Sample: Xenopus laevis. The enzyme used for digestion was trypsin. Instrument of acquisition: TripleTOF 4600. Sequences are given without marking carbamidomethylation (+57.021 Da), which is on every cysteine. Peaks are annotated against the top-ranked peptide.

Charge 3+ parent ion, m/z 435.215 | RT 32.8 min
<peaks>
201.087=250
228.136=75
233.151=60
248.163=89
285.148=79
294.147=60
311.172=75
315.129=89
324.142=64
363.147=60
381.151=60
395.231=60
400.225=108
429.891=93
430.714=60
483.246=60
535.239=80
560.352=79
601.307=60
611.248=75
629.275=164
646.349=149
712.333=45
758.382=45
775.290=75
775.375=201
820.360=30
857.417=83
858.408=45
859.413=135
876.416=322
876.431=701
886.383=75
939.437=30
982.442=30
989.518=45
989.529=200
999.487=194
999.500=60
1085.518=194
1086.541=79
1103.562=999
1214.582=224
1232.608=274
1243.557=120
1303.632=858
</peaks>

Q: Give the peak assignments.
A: y2+ (248.163), y3+ (395.231), y6+ (775.375), y7+ (876.416), y8+ (989.518), y9+ (1103.562), y10+ (1232.608), b2+ (201.087), b3+ (315.129), y7-H2O+ (858.408), y9-H2O+ (1085.518), y9-NH3+ (1086.541), y10-H2O+ (1214.582), precursor+ (1303.632), int NI (228.136), int ENH (381.151)

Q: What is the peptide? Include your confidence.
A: AENITENHFTK
Est. probability: 0.99
Not ruled out: none found

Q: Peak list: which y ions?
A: y2, y3, y6, y7, y8, y9 and y10.

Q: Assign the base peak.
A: Identity of m/z 1103.562: y9+ - the last 9 residues (NITENHFTK), charge 1+.

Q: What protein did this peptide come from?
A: Carboxymuconolactone decarboxylase-like domain-containing protein (XB22169562.L, A0A974I3V2), residues 177 to 187.

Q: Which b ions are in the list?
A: b2 and b3.